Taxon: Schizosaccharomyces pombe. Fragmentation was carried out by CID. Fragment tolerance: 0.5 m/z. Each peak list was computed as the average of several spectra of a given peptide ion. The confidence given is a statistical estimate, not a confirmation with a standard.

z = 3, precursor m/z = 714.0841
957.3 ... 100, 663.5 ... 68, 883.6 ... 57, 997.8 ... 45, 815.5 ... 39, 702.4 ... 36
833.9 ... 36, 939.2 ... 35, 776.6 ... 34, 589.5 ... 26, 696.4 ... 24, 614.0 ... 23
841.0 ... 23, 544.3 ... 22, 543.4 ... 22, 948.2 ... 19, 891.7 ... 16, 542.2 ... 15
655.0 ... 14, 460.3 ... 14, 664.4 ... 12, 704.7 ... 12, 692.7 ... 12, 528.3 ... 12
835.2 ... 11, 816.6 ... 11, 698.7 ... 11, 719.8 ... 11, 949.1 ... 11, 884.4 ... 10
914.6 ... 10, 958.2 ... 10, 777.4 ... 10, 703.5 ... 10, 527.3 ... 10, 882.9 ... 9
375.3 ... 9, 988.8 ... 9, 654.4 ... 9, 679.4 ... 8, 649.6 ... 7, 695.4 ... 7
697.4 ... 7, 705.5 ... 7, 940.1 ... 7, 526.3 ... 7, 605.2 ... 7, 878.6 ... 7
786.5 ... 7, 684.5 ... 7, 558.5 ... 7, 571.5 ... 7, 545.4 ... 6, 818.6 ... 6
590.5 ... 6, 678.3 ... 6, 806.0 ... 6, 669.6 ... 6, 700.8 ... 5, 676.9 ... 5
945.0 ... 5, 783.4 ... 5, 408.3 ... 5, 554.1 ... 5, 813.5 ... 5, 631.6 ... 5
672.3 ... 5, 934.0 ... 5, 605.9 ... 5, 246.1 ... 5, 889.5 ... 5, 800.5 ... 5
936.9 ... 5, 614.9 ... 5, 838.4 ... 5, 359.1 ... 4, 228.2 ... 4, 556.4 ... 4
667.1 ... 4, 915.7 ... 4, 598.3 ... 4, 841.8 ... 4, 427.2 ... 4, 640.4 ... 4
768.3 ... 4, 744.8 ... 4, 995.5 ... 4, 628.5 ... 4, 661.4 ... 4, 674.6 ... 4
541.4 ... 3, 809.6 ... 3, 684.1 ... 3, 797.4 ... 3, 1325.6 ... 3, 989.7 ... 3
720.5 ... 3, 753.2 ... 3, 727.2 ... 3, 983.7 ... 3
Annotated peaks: 246.1 [y2 +VK], 460.3 [y4 +TI], 702.4 [y6 +LE], 815.5 [y7 +I], 914.6 [y8 +V], 833.9 [y15++], 883.6 [y16++ +V], 957.3 [y17++ +F], 375.3 [b3 +NLF], 614.0 [b11++], 1325.6 [b12 +V], 663.5 [b12++], 719.8 [b13++ +I], 776.6 [b14++ +L], 841.0 [b15++ +E], 891.7 [b16++ +T], 997.8 [b18++ +IV], 684.5 [y6-H2O], 654.4 [b12-H2O++], 939.2 [b17-H2O++], 988.8 [b18-H2O++], 589.5 [y5 or y16+++], 948.2 [b17++ or y17-H2O++], 703.5 [y6 M+1], 816.6 [y7 M+1], 915.7 [y8 M+1]
Peptide call: NLFVGRPDVDLVILETIVK
Probability: 99%
Mods: none
Formula: C99H166N24O28
Calculated monoisotopic mass: 2139.2303 Da
Backbone bonds with an ion: 11 of 18